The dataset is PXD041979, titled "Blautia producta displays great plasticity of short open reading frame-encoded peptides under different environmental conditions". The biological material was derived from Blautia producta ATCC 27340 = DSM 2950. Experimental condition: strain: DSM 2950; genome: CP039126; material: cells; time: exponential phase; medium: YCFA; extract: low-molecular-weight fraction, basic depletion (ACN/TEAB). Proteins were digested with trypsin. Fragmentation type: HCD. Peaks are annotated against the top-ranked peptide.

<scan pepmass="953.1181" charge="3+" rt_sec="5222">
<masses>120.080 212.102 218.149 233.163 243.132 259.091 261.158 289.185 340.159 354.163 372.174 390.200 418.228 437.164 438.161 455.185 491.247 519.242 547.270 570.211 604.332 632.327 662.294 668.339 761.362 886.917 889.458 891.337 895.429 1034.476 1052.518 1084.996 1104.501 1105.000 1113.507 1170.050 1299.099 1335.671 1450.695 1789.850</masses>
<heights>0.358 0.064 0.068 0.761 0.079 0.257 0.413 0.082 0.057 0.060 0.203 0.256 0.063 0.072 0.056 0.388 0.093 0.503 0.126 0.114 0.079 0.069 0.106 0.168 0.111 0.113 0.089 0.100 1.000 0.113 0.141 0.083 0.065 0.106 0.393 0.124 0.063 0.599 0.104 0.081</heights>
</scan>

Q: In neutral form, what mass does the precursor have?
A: It is 2856.332 Da, since (m/z − 1.00728) × 3 gives that value.

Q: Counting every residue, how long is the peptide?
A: Length: 25 residues.

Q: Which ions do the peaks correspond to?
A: immonium F at 120.080, internal-PN at 212.102, y2+ at 218.149, a2+ at 233.163, internal-IE at 243.132, internal-EE at 259.091, b2+ at 261.158, y3+ at 289.185, internal-PNQ at 340.159, internal-IEE-H2O at 354.163, internal-IEE at 372.174, b3+ at 390.200, y4+ at 418.228, internal-GTYD at 437.164, internal-DPNQ at 455.185, a4+ at 491.247, b4+ at 519.242, y5+ at 547.270, a5+ at 604.332, b5+ at 632.327, y6+ at 662.294, y12++ at 668.339, y7+ at 761.362, y16-NH3++ at 886.917, y8+ at 889.458, y16++ at 895.429, y18++ at 1034.476, y9+ at 1052.518, y19++ at 1084.996, y20-H2O++ at 1104.501, y20-NH3++ at 1105.000, y20++ at 1113.507, y21++ at 1170.050, y23++ at 1299.099, y12+ at 1335.671, y13+ at 1450.695, y16+ at 1789.850

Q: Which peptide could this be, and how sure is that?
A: FIEEIGTYDPNQDPSVYKVDEEAAK (99%)

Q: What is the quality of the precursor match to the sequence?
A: The deviation from the calculated m/z of 953.1187 is -0.6 ppm.

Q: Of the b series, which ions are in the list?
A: b2, b3, b4 and b5.

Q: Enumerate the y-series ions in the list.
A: y2, y3, y4, y5, y6, y7, y8, y9, y12, y13, y16, y18, y19, y20, y21 and y23.